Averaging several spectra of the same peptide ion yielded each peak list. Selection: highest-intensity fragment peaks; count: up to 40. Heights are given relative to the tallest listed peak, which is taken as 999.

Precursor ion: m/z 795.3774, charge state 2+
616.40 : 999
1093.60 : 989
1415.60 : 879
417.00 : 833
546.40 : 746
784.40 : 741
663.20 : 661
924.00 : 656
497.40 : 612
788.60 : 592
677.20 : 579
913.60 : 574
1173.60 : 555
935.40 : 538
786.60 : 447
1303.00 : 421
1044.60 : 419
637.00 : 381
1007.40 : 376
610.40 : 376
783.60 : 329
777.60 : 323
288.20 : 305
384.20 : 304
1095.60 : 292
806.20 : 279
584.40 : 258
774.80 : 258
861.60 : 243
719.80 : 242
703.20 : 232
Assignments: 288.20 [y2], 384.20 [b4], 417.00 [y3], 497.40 [b5], 546.40 [y4], 584.40 [b6], 677.20 [y5], 703.20 [y12++], 784.40 [b8], 786.60 [p-H2O++], 806.20 [y6], 913.60 [b9], 935.40 [y7], 1044.60 [b10], 1093.60 [y9], 1173.60 [b11], 1415.60 [b13]
Candidate peptides:
1. [+42.0106]-AAAQISAEEMEELR: 99%
Mods: acetylation on the N-terminus
Cleavages seen: 11 of 13
From protein: Plastin-2 (lcp1, Q6P698)
Residues: 2-15
Residues the ladder does not order: A1-A2, A3-Q4

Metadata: This sample is of Danio rerio origin. The method of fragmentation was CID. Expect fragment mass errors of up to 0.5 m/z.